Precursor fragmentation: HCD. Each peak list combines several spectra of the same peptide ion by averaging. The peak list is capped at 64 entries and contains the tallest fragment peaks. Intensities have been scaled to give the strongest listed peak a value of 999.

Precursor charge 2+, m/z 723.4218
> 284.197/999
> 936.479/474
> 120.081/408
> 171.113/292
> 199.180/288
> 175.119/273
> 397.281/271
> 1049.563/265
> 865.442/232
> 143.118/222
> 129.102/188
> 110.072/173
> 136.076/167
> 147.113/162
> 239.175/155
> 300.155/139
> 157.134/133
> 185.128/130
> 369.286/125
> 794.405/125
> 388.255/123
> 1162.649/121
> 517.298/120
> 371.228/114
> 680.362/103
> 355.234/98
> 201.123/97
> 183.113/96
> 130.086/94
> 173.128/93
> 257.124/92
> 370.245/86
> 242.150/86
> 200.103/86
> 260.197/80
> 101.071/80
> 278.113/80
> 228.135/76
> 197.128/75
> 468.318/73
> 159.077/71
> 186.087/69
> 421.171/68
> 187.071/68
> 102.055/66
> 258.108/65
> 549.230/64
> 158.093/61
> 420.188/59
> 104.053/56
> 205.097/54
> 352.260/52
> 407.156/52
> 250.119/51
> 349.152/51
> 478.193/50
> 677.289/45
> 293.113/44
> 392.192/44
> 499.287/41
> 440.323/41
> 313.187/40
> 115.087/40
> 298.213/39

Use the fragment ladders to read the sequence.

With a charge of 2+, the precursor at m/z 723.4218 amounts to 1444.829 Da as a neutral molecule.

y fragments, read from the C-terminus, starting with one water and one proton (19.018):
y1 147.113: +128.095 = K
y2 260.197: +113.084 = L/I
y3 388.255: +128.058 = Q
y4 517.298: +129.043 = E
y5 680.362: +163.064 = Y
y6 794.405: +114.043 = N
y7 865.442: +71.037 = A
y8 936.479: +71.037 = A
y9 1049.563: +113.084 = L/I
y10 1162.649: +113.086 = L/I
Last y ion to whole peptide (MH+): 283.19 = an unassigned stretch

b series from the N-terminal end, starting value H+ (1.007):
b2 171.113: +170.106 = maybe A + V, or G + L/I; order not shown
b3 284.197: +113.084 = L/I
b4 397.281: +113.084 = L/I

The steps fix [170.106 Da]LLLAANYEQLK, where a mass stands for residues that they leave open. I and L are not distinguished.

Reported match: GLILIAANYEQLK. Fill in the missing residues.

- GL: calculated 170.106, observed 170.106
Calculated mass 1444.829 Da; observed 1444.829 Da.

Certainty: confident, 99%
Ion assignments:
101.071  imm. Q
102.055  imm. E
129.102  y1-H2O
130.086  y1-NH3
136.076  imm. Y
143.118  a2
147.113  y1
157.134  internal IA-CO
158.093  internal AN-CO
171.113  b2
185.128  internal IA
186.087  internal AN
242.150  internal QL
250.119  internal NY-CO
257.124  internal AAN
258.108  internal EQ
260.197  y2
278.113  internal NY
284.197  b3
293.113  internal YE
298.213  internal LIA
349.152  internal ANY
369.286  a4
370.245  y3-H2O
371.228  y3-NH3
388.255  y3
397.281  b4
407.156  internal NYE
420.188  internal AANY
421.171  internal YEQ
478.193  internal ANYE
499.287  y4-H2O
517.298  y4
680.362  y5
794.405  y6
865.442  y7
936.479  y8
1049.563  y9
1162.649  y10